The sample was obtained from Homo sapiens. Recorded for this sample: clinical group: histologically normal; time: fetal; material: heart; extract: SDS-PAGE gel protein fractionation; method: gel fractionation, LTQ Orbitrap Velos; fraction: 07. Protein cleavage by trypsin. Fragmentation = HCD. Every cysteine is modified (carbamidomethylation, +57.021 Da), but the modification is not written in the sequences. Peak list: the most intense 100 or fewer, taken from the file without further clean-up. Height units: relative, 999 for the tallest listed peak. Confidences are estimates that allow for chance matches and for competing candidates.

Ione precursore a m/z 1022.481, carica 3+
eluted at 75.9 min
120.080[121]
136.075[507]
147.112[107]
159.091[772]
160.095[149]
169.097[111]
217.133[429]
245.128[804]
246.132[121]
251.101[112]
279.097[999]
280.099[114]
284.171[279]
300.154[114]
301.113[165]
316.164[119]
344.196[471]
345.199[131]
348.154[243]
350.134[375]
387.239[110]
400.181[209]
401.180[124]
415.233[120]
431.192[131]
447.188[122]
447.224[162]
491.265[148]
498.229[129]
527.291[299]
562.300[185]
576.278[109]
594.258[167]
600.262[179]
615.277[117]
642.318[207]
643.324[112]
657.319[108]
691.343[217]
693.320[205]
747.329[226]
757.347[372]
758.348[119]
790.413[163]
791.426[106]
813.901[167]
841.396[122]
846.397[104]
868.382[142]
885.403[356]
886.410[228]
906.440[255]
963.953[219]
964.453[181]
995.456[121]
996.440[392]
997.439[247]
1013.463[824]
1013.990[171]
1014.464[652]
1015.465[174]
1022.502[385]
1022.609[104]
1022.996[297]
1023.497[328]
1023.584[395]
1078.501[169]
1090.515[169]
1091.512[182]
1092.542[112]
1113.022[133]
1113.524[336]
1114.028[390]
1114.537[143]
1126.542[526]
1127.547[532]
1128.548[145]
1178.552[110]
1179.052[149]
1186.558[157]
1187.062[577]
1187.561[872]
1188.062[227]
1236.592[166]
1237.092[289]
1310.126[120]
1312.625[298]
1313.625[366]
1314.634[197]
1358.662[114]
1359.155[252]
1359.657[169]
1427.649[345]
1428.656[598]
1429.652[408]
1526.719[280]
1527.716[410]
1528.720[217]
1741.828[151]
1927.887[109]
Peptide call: YDAPFVFAEVN[+0.9840]ADVVDWIQQDDGSVHK
Confidence in the match: fairly high
Could also be: -
Theoretical neutral mass: 3064.4090 Da | Bonds covered: 19 of 26 | Taxon: Homo sapiens | Order not shown by the fragments: Y1-D2, A8-V10, A12-V14, G23-V25
Peaks accounted for:
279.097 b2
1187.561 y21^2 isotope
1013.463 y9
245.128 int. PF
159.091 immonium W
1014.464 y9 isotope
1428.656 y12 isotope
1187.062 y21^2
1127.547 y10 isotope
1126.542 y10
136.075 immonium Y
344.196 int. PFV
217.133 int. PF-CO
1527.716 y13 isotope
1429.652 y12 2nd isotope
996.440 y9-NH3
1114.028 y20^2 isotope
350.134 b3
757.347 y7
1313.625 y11 isotope
885.403 y8
1427.649 y12
1113.524 y20^2
527.291 y5
1312.625 y11
1237.092 y22^2 isotope
1526.719 y13
284.171 y2
906.440 y16^2
1359.155 y24^2 isotope
997.439 y9-NH3 isotope
348.154 int. FAE
886.410 y8 isotope
1188.062 y21^2 2nd isotope
963.953 y17^2
1528.720 y13 2nd isotope
691.343 int. PFVFAE
642.318 y6
693.320 b6
1314.634 y11 2nd isotope
562.300 int. PFVFA
964.453 y17^2 isotope
1015.465 y9 2nd isotope
1359.657 y24^2 2nd isotope
594.258 b5
1236.592 y22^2
447.224 int. VFAE
160.095 immonium W isotope
1179.052 y21-NH3^2 isotope
491.265 int. PFVF
1128.548 y10 2nd isotope
1114.537 y20^2 2nd isotope
868.382 y8-NH3
345.199 int. PFV isotope
431.192 int. DAPF
498.229 y9-H2O^2
401.180 int. VDW
447.188 b4
995.456 y9-H2O
120.080 immonium F
246.132 int. PF isotope
415.233 int. APFV
1310.126 y23^2
758.348 y7 isotope
316.164 int. APF
280.099 b2 isotope
300.154 int. AEV
1358.662 y24^2
643.324 y6 isotope
251.101 a2
169.097 int. AP
1178.552 y21-NH3^2
147.112 y1